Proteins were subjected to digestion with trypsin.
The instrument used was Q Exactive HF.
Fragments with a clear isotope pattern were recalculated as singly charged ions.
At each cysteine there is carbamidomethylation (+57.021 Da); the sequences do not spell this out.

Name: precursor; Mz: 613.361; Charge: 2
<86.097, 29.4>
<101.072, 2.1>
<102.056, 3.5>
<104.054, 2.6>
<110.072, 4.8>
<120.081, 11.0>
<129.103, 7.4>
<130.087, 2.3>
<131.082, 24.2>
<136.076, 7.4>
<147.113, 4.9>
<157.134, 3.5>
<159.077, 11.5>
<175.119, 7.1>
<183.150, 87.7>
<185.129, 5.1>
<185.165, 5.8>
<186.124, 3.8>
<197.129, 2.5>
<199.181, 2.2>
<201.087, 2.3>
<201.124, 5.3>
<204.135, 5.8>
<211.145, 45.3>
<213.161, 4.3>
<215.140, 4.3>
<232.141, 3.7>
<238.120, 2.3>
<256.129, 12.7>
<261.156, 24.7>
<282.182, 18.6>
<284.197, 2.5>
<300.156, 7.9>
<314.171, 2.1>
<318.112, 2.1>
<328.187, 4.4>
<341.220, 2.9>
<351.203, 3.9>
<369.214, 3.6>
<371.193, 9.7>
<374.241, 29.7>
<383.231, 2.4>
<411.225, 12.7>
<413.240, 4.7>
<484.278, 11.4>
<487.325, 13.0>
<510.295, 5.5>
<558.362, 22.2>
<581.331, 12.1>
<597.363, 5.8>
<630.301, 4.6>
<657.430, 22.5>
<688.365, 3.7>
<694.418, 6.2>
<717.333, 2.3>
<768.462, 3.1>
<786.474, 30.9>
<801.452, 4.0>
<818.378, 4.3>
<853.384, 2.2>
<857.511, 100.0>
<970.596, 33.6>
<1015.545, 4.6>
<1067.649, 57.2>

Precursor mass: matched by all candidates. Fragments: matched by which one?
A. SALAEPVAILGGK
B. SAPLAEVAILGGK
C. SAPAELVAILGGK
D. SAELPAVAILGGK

Select B (SAPLAEVAILGGK). Match counts for b and y ions: 9 for A, 14 for B, 11 for C and 9 for D.

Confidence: 0.99
Assignments: imm(L/I) (86.097) | imm(E) (102.056) | y1-H2O (129.103) | y1-NH3 (130.087) | a2 (131.082) | y1 (147.113) | internal LA-CO (157.134) | b2 (159.077) | internal PL-CO (183.150) | internal LA (185.129) | y2-H2O (186.124) | internal AE (201.087) | y2 (204.135) | internal PL (211.145) | b3-H2O (238.120) | b3 (256.129) | y3 (261.156) | internal APL (282.182) | internal VAI (284.197) | internal AEV (300.156) | internal LAE (314.171) | a4 (341.220) | b4-H2O (351.203) | b4 (369.214) | internal AEVA (371.193) | y4 (374.241) | internal PLAE (411.225) | internal LAEV (413.240) | y5 (487.325) | internal PLAEV (510.295) | y6 (558.362) | internal PLAEVA (581.331) | y7 (657.430) | y8-H2O (768.462) | y8 (786.474) | y9 (857.511) | y10 (970.596) | y11 (1067.649)